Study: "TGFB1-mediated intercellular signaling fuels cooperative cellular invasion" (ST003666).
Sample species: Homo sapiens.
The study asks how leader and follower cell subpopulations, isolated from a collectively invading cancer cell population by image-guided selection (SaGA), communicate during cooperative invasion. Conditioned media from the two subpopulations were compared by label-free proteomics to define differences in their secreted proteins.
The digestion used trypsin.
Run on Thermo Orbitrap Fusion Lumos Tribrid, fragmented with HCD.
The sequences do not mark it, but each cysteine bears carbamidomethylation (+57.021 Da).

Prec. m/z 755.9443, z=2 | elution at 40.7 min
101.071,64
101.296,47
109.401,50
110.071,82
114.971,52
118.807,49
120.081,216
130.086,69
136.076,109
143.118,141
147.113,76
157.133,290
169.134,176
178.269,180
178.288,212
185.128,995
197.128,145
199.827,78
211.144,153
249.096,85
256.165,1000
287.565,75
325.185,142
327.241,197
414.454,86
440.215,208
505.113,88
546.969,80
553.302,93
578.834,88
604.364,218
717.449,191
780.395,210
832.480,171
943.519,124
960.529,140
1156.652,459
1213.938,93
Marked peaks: Imm-Q (101.071), y1-NH3 (130.086), y1 (147.113), a2 (157.133), int(VP-CO) (169.134), b2 (185.128), int(VP) (197.128), b3 (256.165), int(PVQ) (325.185), int(PVQD) (440.215), y11^2+ (578.834), y6 (604.364), y7 (717.449), y8 (832.480), y9-NH3 (943.519), y9 (960.529), y11 (1156.652)
Candidate sequences:
1. LAAVPVQDLGSTVIK: 99%
Calculated mass: 1509.8766 Da; Precursor mass error: -1.7 ppm; Backbone bonds with an ion: 8 of 14; Observed mass: 1509.874 Da; Specificity: one end was not made by the enzyme